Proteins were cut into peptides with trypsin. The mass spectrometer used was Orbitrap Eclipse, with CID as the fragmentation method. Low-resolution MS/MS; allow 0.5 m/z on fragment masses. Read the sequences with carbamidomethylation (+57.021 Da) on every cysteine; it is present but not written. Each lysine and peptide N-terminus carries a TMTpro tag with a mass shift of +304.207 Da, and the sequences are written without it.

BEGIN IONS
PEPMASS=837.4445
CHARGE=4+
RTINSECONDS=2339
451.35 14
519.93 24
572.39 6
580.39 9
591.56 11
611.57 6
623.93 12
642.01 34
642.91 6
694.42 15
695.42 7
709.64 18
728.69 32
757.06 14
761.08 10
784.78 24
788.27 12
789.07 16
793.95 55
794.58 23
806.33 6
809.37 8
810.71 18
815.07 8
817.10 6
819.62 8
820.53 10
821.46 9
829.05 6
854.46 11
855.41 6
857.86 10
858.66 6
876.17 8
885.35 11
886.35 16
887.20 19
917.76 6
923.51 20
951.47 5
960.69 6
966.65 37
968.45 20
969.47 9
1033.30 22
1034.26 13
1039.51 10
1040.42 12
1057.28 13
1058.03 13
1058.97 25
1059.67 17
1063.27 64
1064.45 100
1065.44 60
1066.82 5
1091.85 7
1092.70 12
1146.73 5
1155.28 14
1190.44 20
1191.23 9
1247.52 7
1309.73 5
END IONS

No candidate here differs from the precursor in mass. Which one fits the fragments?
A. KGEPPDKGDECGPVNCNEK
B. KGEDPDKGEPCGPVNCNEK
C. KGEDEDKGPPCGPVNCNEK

Answer: C
The number of matched b and y ions is 18 for A, 20 for B and 28 for C.

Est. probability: 99%
Assignments: 451.35 -> y1; 519.93 -> b4++; 580.39 -> y2; 611.57 -> y8++; 642.01 -> b6++; 694.42 -> y3; 695.42 -> y3 iso1; 728.69 -> b12+++; 761.08 -> b13+++; 793.95 -> b14+++; 794.58 -> b2; 817.10 -> y12++; 854.46 -> y4; 855.41 -> y4 iso1; 923.51 -> b3; 951.47 -> y5-NH3; 968.45 -> y5; 969.47 -> y5 iso1; 1033.30 -> y13++; 1063.27 -> b11++; 1155.28 -> y15++; 1190.44 -> b14++